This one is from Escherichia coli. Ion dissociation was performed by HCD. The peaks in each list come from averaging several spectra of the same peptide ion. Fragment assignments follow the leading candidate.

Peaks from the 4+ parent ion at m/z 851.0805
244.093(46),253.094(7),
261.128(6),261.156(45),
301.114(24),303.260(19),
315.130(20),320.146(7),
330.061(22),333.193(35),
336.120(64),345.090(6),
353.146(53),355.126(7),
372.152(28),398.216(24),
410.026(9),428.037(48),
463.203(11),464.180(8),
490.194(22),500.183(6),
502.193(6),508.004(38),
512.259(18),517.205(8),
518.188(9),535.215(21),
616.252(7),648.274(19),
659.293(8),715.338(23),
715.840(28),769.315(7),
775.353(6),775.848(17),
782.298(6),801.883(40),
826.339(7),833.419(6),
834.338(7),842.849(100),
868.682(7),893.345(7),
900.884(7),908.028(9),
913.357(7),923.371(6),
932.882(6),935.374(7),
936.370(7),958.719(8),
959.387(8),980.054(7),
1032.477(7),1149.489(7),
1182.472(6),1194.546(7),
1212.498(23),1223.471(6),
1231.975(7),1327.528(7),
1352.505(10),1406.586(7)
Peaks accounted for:
261.16 y3
301.11 int GDQ
315.13 int DQA
336.12 b3
372.15 int GDQA
398.22 y4
464.18 b4
512.26 y5
517.21 b5-H2O
518.19 b5-NH3
535.22 b5
659.29 y6
769.32 y14++
923.37 y17-NH3++
980.05 y27+++
1212.50 y11
1406.59 y13
Peptide call: YGDQAMAGMDHSQM[Oxidation]MGHMGHGNMNHM[Oxidation]NHGGK
Match probability: 20%
Other candidates: YGDQAMAGMDHSQMM[Oxidation]GHMGHGNMNHM[Oxidation]NHGGK, probability 20%; YGDQAMAGM[Oxidation]DHSQMMGHMGHGNMNHM[Oxidation]NHGGK, probability 15%; YGDQAMAGMDHSQM[Oxidation]MGHMGHGNM[Oxidation]NHMNHGGK, probability 5%; another sequence or form, probability 40%